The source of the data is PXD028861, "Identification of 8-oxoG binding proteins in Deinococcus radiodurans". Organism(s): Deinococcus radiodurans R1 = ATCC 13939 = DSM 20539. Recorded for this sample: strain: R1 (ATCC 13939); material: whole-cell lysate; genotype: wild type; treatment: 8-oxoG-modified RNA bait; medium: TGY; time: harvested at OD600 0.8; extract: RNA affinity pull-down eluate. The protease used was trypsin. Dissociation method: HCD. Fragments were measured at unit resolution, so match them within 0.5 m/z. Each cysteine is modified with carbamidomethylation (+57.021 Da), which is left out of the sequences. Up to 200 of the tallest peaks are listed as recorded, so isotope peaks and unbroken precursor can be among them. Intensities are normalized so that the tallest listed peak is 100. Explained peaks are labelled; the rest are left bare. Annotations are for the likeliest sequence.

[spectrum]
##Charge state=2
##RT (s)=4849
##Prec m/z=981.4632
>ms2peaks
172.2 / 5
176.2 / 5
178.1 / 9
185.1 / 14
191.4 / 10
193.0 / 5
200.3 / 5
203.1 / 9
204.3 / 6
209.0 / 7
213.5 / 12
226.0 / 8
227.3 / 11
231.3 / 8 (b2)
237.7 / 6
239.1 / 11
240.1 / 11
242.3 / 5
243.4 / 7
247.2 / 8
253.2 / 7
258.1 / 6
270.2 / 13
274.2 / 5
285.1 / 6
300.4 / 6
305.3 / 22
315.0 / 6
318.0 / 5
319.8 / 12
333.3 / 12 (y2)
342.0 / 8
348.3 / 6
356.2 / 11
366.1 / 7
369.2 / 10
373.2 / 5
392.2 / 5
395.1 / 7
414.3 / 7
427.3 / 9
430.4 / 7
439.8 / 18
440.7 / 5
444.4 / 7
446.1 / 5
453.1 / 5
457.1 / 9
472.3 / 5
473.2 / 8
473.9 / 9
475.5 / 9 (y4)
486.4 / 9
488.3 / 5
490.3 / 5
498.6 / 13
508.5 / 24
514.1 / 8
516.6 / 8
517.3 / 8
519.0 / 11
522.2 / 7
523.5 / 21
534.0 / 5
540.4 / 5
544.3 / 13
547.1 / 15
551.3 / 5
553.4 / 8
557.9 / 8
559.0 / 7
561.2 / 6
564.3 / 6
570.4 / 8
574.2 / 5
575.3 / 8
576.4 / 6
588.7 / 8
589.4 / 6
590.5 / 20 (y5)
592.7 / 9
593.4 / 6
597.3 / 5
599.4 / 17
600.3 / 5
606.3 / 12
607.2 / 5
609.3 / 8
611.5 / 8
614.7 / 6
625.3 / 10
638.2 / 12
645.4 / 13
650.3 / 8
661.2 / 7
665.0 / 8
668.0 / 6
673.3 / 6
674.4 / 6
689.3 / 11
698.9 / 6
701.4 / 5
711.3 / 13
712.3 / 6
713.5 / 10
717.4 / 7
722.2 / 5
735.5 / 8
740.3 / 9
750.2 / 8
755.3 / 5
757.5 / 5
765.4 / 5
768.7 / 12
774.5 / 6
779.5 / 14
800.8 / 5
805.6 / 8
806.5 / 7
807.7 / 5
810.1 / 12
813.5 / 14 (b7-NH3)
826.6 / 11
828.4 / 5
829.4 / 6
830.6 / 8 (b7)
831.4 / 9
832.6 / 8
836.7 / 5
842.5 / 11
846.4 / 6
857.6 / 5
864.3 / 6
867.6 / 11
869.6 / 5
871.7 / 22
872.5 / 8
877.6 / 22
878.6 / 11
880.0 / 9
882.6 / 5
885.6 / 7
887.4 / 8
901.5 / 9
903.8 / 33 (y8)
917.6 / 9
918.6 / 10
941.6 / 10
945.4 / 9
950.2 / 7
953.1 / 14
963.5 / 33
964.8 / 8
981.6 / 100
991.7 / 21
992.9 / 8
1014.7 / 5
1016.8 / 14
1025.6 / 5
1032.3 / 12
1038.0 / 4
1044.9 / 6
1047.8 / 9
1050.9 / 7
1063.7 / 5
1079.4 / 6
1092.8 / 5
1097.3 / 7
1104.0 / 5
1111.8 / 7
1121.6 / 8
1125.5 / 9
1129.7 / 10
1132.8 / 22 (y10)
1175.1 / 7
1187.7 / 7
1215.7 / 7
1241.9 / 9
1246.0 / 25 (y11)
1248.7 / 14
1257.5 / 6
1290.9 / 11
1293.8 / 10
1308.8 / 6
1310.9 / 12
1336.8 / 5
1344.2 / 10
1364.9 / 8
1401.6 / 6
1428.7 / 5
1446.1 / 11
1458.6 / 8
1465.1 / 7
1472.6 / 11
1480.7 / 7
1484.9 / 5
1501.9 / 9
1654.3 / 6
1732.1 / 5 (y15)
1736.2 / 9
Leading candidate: MVQDGWITQNQADAAWK - 0.90
Precursor error: +0.9 ppm
Intensity explained: 8%
Cleavages seen: 7 of 16
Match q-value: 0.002
Measured neutral mass: 1960.912 Da
Stretches of unproven order: M1-V2, Q3-W6, T8-Q9, N10-A12, W16-K17